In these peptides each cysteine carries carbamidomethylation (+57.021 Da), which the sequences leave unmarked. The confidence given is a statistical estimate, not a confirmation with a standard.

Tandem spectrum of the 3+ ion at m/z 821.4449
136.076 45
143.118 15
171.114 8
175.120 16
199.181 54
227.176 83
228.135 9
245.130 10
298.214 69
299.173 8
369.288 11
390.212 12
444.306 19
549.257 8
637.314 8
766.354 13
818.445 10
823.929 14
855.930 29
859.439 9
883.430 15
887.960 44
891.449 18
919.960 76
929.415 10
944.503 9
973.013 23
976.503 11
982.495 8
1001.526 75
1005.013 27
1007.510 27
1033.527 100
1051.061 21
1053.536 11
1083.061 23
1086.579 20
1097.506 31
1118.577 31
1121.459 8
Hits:
1. LLAVGGLGAGGEVLASVEM[Oxidation]YDLRR (prob. 0.90)
Chemical formula: C107H180N30O34S | Share of listed intensity explained: 81% | Protein match: Kelch-like protein 34 (KLHL34, Q8N239) | Location: 427-450 | Observed mass: 2461.313 Da | Residues whose order the peaks leave open: G10-D21, L22-R23
Peak labels:
175.120  y1
444.306  y3
855.930  y15²⁺
891.449  y16²⁺
919.960  y17²⁺
976.503  y18²⁺
1005.013  y19²⁺
1033.527  y20²⁺
1083.061  y21²⁺
1118.577  y22²⁺
227.176  b2
298.214  b3
823.929  y15-CH4SO²⁺
887.960  y17-CH4SO²⁺
944.503  y18-CH4SO²⁺
973.013  y19-CH4SO²⁺
1001.526  y20-CH4SO²⁺
1051.061  y21-CH4SO²⁺
1086.579  y22-CH4SO²⁺
199.181  a2
143.118  int(AV-CO)
171.114  int(AV)
228.135  int(AVG)
299.173  int(GLGA)
136.076  imm(Y)

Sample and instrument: Sample organism: Homo sapiens. Enzyme: trypsin. Fragment ions were generated by HCD.